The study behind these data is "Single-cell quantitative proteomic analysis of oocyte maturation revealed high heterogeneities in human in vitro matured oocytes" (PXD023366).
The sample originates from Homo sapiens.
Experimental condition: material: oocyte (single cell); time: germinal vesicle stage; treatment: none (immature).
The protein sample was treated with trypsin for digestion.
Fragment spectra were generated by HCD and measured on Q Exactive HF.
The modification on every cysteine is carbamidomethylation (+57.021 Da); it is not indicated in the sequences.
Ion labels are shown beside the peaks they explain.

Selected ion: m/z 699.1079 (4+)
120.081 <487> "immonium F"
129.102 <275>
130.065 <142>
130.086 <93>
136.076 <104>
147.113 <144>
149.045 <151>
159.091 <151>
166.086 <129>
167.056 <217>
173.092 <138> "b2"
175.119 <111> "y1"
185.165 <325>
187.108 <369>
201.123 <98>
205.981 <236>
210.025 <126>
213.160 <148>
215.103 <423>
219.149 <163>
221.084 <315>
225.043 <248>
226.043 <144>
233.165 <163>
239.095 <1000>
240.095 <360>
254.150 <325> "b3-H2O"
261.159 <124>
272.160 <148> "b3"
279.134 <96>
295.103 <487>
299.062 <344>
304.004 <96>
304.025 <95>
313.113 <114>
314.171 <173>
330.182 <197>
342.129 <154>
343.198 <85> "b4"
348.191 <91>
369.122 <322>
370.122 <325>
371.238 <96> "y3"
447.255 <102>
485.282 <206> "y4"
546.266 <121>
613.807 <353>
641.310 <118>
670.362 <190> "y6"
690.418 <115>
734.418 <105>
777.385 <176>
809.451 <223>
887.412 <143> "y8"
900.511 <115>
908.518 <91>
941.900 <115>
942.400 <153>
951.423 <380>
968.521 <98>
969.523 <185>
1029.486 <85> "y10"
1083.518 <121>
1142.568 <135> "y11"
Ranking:
#1 ATVAPEDVSEVIFGHVLAAGCGQNPVR (fairly confident, 90%)
PTMs: only the fixed ones; Calculated monoisotopic mass: 2792.3916 Da; Mass error: +3.9 ppm; Share of listed intensity explained: 17%; Protein: Acetyl-CoA acetyltransferase, cytosolic (ACAT2, Q9BWD1); Position in protein: 45-71; Order taken from the database: A1-T2, P5-V16, G20-C21, G22-Q23, P25-V26